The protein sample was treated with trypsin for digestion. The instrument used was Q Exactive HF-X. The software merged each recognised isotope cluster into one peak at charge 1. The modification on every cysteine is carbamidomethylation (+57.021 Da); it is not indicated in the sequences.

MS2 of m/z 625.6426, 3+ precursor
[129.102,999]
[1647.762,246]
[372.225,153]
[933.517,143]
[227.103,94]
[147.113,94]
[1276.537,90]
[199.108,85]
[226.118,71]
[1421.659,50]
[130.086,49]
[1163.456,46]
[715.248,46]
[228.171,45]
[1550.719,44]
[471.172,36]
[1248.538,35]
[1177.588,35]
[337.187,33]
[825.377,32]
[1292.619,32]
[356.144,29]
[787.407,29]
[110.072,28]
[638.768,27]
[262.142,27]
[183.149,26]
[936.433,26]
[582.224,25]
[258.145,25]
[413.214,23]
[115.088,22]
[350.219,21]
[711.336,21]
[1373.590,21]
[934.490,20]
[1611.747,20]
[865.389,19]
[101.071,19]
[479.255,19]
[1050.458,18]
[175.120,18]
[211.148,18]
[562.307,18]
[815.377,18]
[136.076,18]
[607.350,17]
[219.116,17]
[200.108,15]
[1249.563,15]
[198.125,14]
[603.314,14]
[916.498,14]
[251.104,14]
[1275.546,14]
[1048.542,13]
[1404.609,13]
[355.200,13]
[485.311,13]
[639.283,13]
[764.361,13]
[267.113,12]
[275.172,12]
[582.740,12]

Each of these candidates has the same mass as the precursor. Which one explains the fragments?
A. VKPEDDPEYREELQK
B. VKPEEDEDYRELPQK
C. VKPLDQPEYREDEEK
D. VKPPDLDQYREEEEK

Choose B, VKPEEDEDYRELPQK. The counts of b and y ions that match are 7 for A, 13 for B, 4 for C and 4 for D.

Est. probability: 0.99
Peak labels: imm(Q) (101.071) | y1-H2O (129.102) | y1-NH3 (130.086) | imm(Y) (136.076) | y1 (147.113) | b2-NH3 (211.148) | b2 (228.171) | y2-NH3 (258.145) | y2 (275.172) | y3-NH3 (355.200) | internal PEE (356.144) | y3 (372.225) | internal PEED (471.172) | y4 (485.311) | y11^2 (711.336) | internal PEEDED (715.248) | y13-H2O^2 (815.377) | y7-NH3 (916.498) | y7 (933.517) | y8 (1048.542) | y9 (1177.588) | y10 (1292.619) | b11-NH3 (1373.590) | y11 (1421.659) | y12 (1550.719) | y13 (1647.762)